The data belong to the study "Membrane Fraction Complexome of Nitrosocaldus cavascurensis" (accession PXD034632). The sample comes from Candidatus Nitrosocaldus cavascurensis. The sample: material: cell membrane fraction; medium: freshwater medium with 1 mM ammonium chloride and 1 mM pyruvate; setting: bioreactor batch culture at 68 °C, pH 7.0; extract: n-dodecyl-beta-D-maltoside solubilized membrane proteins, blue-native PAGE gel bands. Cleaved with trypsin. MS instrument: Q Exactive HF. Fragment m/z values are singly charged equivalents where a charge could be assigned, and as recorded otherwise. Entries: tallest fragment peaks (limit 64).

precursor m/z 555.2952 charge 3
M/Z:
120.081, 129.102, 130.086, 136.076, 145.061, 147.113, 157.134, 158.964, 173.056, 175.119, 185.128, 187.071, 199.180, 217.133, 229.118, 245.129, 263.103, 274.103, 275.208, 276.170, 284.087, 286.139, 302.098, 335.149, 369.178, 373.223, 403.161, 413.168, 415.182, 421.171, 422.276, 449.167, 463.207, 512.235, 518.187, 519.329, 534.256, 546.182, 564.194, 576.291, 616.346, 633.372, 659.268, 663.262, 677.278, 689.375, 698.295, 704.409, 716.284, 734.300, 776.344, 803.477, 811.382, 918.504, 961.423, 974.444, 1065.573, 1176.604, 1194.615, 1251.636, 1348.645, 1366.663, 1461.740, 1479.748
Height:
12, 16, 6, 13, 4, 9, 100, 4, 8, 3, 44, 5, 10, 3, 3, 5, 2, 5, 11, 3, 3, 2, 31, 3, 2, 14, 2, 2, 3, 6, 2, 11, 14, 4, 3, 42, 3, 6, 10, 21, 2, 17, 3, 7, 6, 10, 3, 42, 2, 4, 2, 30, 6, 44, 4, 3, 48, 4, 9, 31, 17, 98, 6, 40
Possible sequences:
  ALIN(+0.98)GEFDVANPFKK (prob. 98%)
Modifications: deamidation on N4; Chemical formula: C77H118N18O23; Theoretical neutral mass: 1662.8617 Da; Precursor error: +1.2 ppm; Cleavages seen: 13 of 14; Precursor neutral mass: 1662.864 Da
Ion assignments: 120.081 imm F | 129.102 y1-H2O | 130.086 y1-NH3 | 145.061 internal N(+0.98)G-CO | 147.113 y1 | 157.134 a2 | 173.056 internal N(+0.98)G | 185.128 b2 | 187.071 internal GE | 217.133 internal PF-CO | 229.118 internal IN(+0.98) | 245.129 internal PF | 263.103 internal FD | 275.208 y2 | 276.170 internal FK | 284.087 internal N(+0.98)GE-H2O | 286.139 internal IN(+0.98)G | 302.098 internal N(+0.98)GE | 373.223 internal PFK | 415.182 internal IN(+0.98)GE | 422.276 y3 | 449.167 internal N(+0.98)GEF | 519.329 y4 | 616.346 y5-NH3 | 633.372 y5 | 704.409 y6 | 803.477 y7 | 918.504 y8 | 1065.573 y9 | 1176.604 y10-H2O | 1194.615 y10 | 1251.636 y11 | 1348.645 y12-H2O | 1366.663 y12 | 1461.740 y13-H2O | 1479.748 y13